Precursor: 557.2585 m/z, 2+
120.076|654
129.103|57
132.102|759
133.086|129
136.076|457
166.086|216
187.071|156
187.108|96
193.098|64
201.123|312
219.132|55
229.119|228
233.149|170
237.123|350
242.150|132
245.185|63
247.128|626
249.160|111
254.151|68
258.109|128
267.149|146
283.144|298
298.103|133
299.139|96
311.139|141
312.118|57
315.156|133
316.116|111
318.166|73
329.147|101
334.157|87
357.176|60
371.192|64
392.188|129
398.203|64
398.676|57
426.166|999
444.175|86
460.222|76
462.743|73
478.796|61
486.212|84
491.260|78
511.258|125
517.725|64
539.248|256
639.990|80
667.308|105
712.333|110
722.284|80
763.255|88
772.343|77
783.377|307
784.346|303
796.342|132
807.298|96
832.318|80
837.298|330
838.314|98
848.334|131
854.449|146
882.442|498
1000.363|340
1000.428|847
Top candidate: FYDLQEADL, 99%
PTMs: none
Precursor error: -0.1 ppm
Backbone bonds with an ion: 7 of 8
Observed mass: 1112.502 Da
Peak labels: y1 (132.102) | Imm-Y (136.076) | y2-18 (229.119) | y2 (247.128) | a2 (283.144) | EAD-18 internal (298.103) | b2 (311.139) | EAD internal (316.116) | y3 (318.166) | QEA internal (329.147) | DLQ internal (357.176) | LQE internal (371.192) | b3 (426.166) | QEAD internal (444.175) | a4 (511.258) | b4 (539.248) | b5 (667.308) | b6 (796.342)

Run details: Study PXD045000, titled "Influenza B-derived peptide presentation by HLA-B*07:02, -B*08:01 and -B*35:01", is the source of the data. Sample organism: Homo sapiens. Measurement was carried out with no protease digestion. Measured on Q Exactive.